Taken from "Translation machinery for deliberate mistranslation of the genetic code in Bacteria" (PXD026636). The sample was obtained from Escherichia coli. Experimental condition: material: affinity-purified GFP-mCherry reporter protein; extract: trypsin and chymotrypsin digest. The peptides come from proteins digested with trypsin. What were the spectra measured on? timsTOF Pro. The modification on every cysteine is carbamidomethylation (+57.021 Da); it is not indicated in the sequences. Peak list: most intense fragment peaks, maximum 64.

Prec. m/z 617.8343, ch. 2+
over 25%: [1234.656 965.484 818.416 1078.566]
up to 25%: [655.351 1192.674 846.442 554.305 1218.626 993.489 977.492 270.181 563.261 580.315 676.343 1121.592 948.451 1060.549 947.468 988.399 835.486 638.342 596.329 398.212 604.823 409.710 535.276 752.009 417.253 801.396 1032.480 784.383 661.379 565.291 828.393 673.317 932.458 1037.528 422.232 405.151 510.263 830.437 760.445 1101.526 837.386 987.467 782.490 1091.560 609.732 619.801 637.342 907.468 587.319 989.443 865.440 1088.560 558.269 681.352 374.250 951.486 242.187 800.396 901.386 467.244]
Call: (carb)-ILFYTGVNHK (prob. 0.85)
Modifications: carbamylation on the N-terminus | Precursor mass error: +2.8 ppm | Explained intensity: 74% | Bonds covered: 8 of 9 | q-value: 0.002 | Protein: Elongation factor G (fusA, P0A6N0) | Organism: Escherichia coli | Precursor neutral mass: 1233.654 Da | Order taken from the database: G6-V7
Peak assignments:
| m/z | ion |
|---|---|
| 242.187 | a2 |
| 270.181 | b2 |
| 398.212 | y3 |
| 409.710 | y7++ |
| 417.253 | b3 |
| 554.305 | y5 |
| 580.315 | b4 |
| 637.342 | y6-H2O |
| 655.351 | y6 |
| 681.352 | b5 |
| 800.396 | y7-H2O |
| 801.396 | y7-NH3 |
| 818.416 | y7 |
| 947.468 | y8-H2O |
| 948.451 | y8-NH3 |
| 951.486 | b8 |
| 965.484 | y8 |
| 1060.549 | y9-H2O |
| 1078.566 | y9 |
| 1088.560 | b9 |
| 1234.656 | precursor |